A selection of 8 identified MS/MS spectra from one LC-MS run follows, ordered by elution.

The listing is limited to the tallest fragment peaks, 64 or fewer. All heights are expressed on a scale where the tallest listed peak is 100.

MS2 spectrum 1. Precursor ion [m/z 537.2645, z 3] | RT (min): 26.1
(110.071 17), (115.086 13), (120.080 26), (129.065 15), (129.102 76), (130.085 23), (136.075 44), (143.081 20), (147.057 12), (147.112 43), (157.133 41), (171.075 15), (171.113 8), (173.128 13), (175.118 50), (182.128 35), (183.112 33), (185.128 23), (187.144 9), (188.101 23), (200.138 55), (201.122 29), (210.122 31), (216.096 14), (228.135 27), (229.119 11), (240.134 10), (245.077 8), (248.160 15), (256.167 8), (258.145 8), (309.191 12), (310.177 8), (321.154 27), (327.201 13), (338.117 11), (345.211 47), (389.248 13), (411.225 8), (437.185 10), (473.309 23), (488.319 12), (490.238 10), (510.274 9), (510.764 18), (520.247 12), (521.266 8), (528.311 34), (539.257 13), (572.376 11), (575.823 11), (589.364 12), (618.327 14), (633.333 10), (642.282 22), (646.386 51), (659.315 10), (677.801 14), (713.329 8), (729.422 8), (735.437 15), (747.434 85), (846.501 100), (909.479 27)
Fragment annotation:
- y1, 147.112
- y2, 248.160
- y3, 345.211
- y4, 473.309
- y5, 572.376
- y6, 735.437
- y7, 909.479
- y9^2, 575.823
- y10^2, 633.333
- b2, 216.096
- y1-H2O, 129.102
- y1-NH3, 130.085
- y3-H2O, 327.201
- y8-H2O^2, 510.274
- y8-NH3^2, 510.764
- a2, 188.101
- int. C[+71.0371]YV, 437.185
- imm. Y, 136.075
Interpretation: NTEDLQC[+71.0371]YVKPTK, 90%
Apparently also in the isolation window: QVVTGTVLTR, 2+, precursor 537.32. Ions: y1 175.118, b2 228.135, y3 389.248, y4 488.319, y5 589.364, y6 646.386, y7 747.434, y8 846.501

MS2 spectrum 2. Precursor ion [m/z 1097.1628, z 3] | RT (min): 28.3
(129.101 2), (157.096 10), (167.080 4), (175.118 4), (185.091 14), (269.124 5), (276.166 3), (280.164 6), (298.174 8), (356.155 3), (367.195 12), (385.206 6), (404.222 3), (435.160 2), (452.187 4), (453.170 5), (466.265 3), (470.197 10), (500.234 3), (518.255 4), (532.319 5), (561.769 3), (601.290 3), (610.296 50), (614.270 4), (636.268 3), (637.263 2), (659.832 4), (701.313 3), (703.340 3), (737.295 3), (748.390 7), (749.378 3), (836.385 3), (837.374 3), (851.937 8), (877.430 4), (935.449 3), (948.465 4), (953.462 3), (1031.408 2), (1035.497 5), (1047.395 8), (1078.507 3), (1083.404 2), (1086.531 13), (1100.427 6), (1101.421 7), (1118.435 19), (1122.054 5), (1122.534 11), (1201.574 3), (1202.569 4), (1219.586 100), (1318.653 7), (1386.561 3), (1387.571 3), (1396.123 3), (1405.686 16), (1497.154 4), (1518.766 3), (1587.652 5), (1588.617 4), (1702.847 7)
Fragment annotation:
- y1, 175.118
- y2, 276.166
- y3, 404.222
- y4, 532.319
- y6, 748.390
- y7, 877.430
- y8, 948.465
- y9, 1035.497
- y9^2, 518.255
- y10, 1122.534
- y10^2, 561.769
- y11, 1219.586
- y11^2, 610.296
- y12, 1318.653
- y12^2, 659.832
- y13, 1405.686
- y13^2, 703.340
- y14, 1518.766
- y16, 1702.847
- y16^2, 851.937
- y21^2, 1086.531
- y22^2, 1122.054
- b2, 185.091
- b3, 298.174
- b4, 385.206
- b5, 500.234
- b6, 614.270
- b7, 701.313
- b10, 1047.395
- b11, 1118.435
- b14, 1386.561
- y11-H2O, 1201.574
- y11-NH3, 1202.569
- y11-H2O^2, 601.290
- b2-H2O, 167.080
- b3-H2O, 280.164
- b4-H2O, 367.195
- b11-H2O, 1100.427
- b11-NH3, 1101.421
- a2, 157.096
- int. PGN, 269.124
- int. PGNS, 356.155
- int. PGNSN, 470.197
- b14+i, 1387.571
Interpretation: SPISDNSGC[+71.0371]DAPGNSNPSLSVPSSAESEKQTR, 90%

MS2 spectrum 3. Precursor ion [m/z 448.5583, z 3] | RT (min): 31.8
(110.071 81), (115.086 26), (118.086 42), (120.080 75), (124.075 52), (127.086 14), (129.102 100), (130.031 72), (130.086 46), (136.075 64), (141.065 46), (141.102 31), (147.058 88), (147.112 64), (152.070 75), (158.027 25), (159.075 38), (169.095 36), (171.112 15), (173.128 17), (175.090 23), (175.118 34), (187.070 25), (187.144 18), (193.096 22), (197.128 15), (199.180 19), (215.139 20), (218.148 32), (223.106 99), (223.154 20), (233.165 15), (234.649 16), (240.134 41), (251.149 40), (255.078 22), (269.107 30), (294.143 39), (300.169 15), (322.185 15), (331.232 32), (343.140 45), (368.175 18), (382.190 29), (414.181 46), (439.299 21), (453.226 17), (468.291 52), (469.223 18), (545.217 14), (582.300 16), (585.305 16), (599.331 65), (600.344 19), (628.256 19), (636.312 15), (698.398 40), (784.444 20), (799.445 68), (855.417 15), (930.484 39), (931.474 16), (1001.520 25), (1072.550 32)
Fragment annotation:
- y1, 147.112
- y2, 218.148
- y3, 331.232
- y4, 468.291
- y4^2, 234.649
- y5, 599.331
- y5^2, 300.169
- y6, 698.398
- y7, 799.445
- y8, 930.484
- y9, 1001.520
- y10, 1072.550
- y11^2, 585.305
- b3, 343.140
- b4, 414.181
- b5, 545.217
- y1-H2O, 129.102
- y1-NH3, 130.086
- y5-NH3, 582.300
- b6-H2O, 628.256
- a1, 147.058
- int. PAA, 240.134
- int. HLA, 322.185
- int. VMH, 368.175
- int. MHL, 382.190
- int. MHLA, 453.226
- int. TVMH, 469.223
- imm. H, 110.071
Interpretation: C[+71.0371]PAAMTVMHLAK, 90%

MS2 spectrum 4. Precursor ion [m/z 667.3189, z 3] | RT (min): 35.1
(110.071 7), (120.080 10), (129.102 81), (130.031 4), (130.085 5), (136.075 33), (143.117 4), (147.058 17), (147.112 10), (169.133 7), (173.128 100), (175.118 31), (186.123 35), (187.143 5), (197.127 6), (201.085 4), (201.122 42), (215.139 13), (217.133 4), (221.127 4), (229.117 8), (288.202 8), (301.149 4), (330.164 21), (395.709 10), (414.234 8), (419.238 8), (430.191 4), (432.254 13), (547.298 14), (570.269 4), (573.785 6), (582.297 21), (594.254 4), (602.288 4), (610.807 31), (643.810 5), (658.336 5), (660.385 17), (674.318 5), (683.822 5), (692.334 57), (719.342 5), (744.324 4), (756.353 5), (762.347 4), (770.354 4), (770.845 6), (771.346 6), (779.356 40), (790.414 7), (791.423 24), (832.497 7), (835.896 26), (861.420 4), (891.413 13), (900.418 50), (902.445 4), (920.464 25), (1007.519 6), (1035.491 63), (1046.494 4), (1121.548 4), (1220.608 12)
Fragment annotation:
- y1, 175.118
- y3, 432.254
- y6, 790.414
- y6^2, 395.709
- y9^2, 570.269
- y10^2, 643.810
- y11^2, 692.334
- y12^2, 779.356
- y13^2, 835.896
- y14^2, 900.418
- b2, 201.122
- b3, 330.164
- b7, 861.420
- y11-NH3^2, 683.822
- y12-H2O^2, 770.354
- y12-NH3^2, 770.845
- y14-H2O^2, 891.413
- a2, 173.128
- int. VE, 229.117
- int. PFSFD, 594.254
- imm. F, 120.080
- y12-NH3^2+i, 771.346
Interpretation: TVEIC[+71.0371]PFSFDSRDKER, 90%

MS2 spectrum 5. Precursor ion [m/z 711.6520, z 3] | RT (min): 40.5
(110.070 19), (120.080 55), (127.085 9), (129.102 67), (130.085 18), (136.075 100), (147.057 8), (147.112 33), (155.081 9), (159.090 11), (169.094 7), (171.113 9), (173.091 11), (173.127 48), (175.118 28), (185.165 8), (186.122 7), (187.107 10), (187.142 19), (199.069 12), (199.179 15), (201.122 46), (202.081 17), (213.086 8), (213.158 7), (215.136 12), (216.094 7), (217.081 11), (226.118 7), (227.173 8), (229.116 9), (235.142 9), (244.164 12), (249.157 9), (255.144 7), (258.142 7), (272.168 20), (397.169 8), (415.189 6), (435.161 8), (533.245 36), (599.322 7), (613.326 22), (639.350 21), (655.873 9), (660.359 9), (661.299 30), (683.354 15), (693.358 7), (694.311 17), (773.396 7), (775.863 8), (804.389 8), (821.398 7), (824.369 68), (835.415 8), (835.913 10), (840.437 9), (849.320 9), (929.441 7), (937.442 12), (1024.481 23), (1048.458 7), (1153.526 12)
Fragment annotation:
- y1, 175.118
- y2, 272.168
- y4, 533.245
- y5, 661.299
- y6, 824.369
- y7, 937.442
- y8, 1024.481
- y9, 1153.526
- b2, 202.081
- b4, 415.189
- y2-NH3, 255.144
- b8-H2O, 849.320
- imm. Y, 136.075
Interpretation: NSNVDSSYLESLYQSC[+71.0371]PR, 90%

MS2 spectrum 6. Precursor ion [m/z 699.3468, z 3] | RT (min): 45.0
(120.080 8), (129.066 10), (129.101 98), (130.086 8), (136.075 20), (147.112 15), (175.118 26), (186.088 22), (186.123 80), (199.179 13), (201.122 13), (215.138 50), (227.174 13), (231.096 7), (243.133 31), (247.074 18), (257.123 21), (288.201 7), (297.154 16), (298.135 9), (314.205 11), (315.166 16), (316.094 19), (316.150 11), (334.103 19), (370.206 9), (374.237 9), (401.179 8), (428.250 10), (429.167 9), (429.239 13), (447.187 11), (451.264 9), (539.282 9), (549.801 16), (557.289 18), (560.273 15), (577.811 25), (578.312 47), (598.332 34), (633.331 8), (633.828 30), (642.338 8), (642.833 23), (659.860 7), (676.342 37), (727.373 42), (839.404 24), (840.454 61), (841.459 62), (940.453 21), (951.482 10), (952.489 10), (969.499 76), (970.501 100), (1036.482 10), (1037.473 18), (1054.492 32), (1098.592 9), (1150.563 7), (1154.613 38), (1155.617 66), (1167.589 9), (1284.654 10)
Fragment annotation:
- y1, 147.112
- y3, 374.237
- y5, 676.342
- y6, 839.404
- y7, 940.453
- y8, 1054.492
- y9, 1167.589
- b2, 247.074
- b3, 334.103
- b4, 447.187
- b5, 560.273
- y1-H2O, 129.101
- y1-NH3, 130.086
- y8-H2O, 1036.482
- y8-NH3, 1037.473
- b3-H2O, 316.094
- imm. Y, 136.075
Interpretation: MDSLLIAGQINTYC[+71.0371]QNIK, 90%

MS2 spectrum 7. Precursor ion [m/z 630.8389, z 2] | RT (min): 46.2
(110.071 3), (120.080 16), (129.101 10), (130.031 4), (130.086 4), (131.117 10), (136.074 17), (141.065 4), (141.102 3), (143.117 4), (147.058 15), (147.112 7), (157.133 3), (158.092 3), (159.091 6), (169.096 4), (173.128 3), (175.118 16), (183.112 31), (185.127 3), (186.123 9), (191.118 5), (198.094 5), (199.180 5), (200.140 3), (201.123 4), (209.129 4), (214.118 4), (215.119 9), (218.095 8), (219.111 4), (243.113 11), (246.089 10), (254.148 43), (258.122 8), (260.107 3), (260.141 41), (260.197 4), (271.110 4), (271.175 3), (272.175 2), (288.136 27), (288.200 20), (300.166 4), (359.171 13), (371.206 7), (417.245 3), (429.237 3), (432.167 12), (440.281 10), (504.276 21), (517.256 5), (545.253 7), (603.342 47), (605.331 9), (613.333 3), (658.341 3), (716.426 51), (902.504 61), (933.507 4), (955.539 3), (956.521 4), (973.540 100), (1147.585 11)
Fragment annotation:
- y1, 175.118
- y2, 288.200
- y3, 417.245
- y4, 504.276
- y5, 603.342
- y6, 716.426
- y7, 902.504
- y8, 973.540
- y9, 1147.585
- b2, 288.136
- b3, 359.171
- b4, 545.253
- b5, 658.341
- y1-NH3, 158.092
- y2-NH3, 271.175
- y8-H2O, 955.539
- y8-NH3, 956.521
- a2, 260.141
- a4, 517.256
- int. C[+71.0371]A-CO, 218.095
- int. C[+71.0371]A, 246.089
- int. AW, 258.122
- int. WL-CO, 272.175
- int. WL, 300.166
- int. AWL, 371.206
- int. C[+71.0371]AW, 432.167
- imm. W, 159.091
Interpretation: LC[+71.0371]AWLVSELR, 90%

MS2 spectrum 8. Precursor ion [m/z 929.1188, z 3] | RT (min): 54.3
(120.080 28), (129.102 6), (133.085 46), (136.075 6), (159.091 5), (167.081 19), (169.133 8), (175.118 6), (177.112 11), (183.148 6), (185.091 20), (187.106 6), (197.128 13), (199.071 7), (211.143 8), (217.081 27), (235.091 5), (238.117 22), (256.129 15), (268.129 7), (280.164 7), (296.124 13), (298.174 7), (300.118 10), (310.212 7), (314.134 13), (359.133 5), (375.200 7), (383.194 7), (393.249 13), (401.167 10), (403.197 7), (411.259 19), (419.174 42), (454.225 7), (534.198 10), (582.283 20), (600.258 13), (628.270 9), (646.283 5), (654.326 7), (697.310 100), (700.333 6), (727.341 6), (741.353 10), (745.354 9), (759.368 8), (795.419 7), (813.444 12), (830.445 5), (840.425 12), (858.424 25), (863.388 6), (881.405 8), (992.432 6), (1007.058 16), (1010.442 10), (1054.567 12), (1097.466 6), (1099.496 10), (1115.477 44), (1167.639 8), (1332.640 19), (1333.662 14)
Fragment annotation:
- y2, 235.091
- y4, 419.174
- y5, 534.198
- y11, 1115.477
- b2, 187.106
- b7, 745.354
- b8, 858.424
- b10, 1054.567
- b11, 1167.639
- y2-H2O, 217.081
- y4-H2O, 401.167
- y11-H2O, 1097.466
- b3-H2O, 256.129
- b7-H2O, 727.341
- b8-H2O, 840.425
- int. PSE-H2O, 296.124
- int. DPS, 300.118
- int. LPV, 310.212
- int. PSE, 314.134
- int. WGD, 359.133
- int. PSAF, 403.197
- int. PVLT, 411.259
- int. PPSTA, 454.225
- int. PPSTAQ, 582.283
- int. PSTAQD, 600.258
- imm. F, 120.080
- imm. W, 159.091
Interpretation: VSSWGDLLPVLTPSAFPPSTAQDPSES, 90%
Explained intensity: 44%; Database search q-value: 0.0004

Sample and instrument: The sample was prepared from Homo sapiens. The digestion used trypsin. The spectra come from Orbitrap Exploris 480, and fragmentation was by HCD.